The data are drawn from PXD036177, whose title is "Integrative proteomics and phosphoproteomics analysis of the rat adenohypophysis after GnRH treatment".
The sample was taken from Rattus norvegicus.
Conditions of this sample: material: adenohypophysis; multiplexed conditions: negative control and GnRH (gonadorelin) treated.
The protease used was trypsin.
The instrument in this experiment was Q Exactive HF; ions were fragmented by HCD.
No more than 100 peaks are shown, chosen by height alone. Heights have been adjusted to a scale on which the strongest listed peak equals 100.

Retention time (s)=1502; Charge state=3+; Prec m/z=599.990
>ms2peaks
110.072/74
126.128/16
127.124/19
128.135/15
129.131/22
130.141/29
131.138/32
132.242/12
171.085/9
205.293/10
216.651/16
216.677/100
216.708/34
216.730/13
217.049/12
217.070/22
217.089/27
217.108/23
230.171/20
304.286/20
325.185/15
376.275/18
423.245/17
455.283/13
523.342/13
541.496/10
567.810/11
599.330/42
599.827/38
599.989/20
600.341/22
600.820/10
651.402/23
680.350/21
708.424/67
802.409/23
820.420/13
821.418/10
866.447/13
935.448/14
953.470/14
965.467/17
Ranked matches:
#1 [+229.1629]-YASEVSSHGGAFK[+229.1629] | 0.99
Matched intensity: 45%
Protein's organism: Rattus norvegicus
Measured neutral mass: 1796.948 Da
Matched peaks:
imm H: 110.072
y5: 708.424
reporter ion: 131.138
reporter ion: 130.141
y4: 651.402
reporter ion: 129.131
b4: 680.350
prec 3+: 599.989
intact tag: 230.171
reporter ion: 127.124
y1: 376.275
y6 2+: 423.245
reporter ion: 126.128
reporter ion: 128.135
b7: 953.470
b6: 866.447
y2: 523.342